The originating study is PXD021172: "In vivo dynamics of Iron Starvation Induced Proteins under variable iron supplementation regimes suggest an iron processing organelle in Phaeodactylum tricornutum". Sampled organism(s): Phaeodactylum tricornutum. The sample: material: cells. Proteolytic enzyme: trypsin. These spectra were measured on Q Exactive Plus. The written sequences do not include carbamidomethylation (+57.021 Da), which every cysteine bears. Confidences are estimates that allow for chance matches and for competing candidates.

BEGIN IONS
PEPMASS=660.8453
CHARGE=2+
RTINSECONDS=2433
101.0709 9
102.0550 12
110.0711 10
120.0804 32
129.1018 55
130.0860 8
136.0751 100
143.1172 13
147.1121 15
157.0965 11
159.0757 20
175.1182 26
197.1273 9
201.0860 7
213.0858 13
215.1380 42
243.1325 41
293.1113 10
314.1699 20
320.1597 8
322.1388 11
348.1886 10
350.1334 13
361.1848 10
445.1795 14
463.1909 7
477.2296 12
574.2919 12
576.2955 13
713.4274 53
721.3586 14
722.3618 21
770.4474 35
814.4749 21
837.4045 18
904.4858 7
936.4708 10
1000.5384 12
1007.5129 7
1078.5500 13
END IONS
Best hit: IEAAVNFVENSK - 99%
Modified residues: none
Molecular formula: C58H93N15O20
Theoretical neutral mass: 1319.6721 Da
Matched intensity: 41%
Bonds covered: 8 of 11
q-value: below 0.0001
Taxon: Phaeodactylum tricornutum
Precursor neutral mass: 1319.676 Da
Stretches of unproven order: I1-E2, N6-F7, N10-S11
Matched peaks: y1 +K at 147.1121 | y3 +NS at 348.1886 | y4 +E at 477.2296 | y5 +V at 576.2955 | y7 +NF at 837.4045 | y8 +V at 936.4708 | y9 +A at 1007.5129 | y10 +A at 1078.5500 | b2 +IE at 243.1325 | b3 +A at 314.1699 | y1-H2O at 129.1018 | y1-NH3 at 130.0860 | a2 at 215.1380 | internal VNF at 361.1848 | imm E at 102.0550 | imm F at 120.0804